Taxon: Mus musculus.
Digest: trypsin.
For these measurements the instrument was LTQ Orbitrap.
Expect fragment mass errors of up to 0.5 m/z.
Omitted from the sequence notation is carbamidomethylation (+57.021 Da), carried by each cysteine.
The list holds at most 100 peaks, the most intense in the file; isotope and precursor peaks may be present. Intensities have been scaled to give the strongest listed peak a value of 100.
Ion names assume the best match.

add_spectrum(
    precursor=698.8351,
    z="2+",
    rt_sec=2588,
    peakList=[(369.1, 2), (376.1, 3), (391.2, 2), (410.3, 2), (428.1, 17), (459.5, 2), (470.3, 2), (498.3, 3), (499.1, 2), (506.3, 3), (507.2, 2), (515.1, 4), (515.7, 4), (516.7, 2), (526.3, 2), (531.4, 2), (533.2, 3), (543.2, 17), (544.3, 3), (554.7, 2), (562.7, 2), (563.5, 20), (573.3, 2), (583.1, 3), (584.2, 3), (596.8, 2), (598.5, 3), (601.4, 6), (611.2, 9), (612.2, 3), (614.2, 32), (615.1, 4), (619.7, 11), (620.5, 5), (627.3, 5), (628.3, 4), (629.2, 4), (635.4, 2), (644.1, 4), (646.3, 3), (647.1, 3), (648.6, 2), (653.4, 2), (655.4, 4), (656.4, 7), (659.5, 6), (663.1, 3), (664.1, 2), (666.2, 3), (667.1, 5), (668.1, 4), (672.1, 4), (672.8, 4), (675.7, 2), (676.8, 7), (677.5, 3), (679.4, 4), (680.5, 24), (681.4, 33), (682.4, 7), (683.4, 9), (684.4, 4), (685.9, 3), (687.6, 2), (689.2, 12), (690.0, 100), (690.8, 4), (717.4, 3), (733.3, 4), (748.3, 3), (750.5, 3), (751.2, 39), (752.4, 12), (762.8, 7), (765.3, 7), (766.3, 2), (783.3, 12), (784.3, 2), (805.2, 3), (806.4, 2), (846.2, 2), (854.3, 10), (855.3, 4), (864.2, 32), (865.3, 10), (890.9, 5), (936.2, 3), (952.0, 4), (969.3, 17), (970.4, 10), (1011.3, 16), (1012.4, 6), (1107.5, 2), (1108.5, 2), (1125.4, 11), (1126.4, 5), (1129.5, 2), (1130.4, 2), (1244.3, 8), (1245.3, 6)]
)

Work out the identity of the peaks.
690.0 = prec-H2O^2, 751.2 = y6, 864.2 = y7, 614.2 = y5, 563.5 = y9^2, 543.2 = y4, 969.3 = b9, 428.1 = y3, 1011.3 = y8, 783.3 = b7, 752.4 = y6+i, 619.7 = y10^2, 1125.4 = y9, 854.3 = b8, 865.3 = y7+i, 970.4 = b9+i, 765.3 = b7-H2O, 1012.4 = y8+i, 1126.4 = y9+i, 615.1 = y5+i, 733.3 = y6-H2O, 855.3 = b8+i, 515.1 = b5-H2O, 533.2 = b5, 544.3 = y4+i, 646.3 = b6, 1129.5 = b10, 369.1 = b4-NH3, 784.3 = b7+i

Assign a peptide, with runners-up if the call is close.
  GTINFLHADCDK(+6.02) [99%]

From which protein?
Endoplasmic reticulum resident protein 44 (Erp44, Q9D1Q6), residues 292 to 303.

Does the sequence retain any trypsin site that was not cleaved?
No, none.

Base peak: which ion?
The ion prec-H2O^2 gives the peak at m/z 690.0; it corresponds to the whole peptide after loss of water.

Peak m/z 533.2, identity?
m/z 533.2: b5, the first 5 residues (GTINF), charge 1+.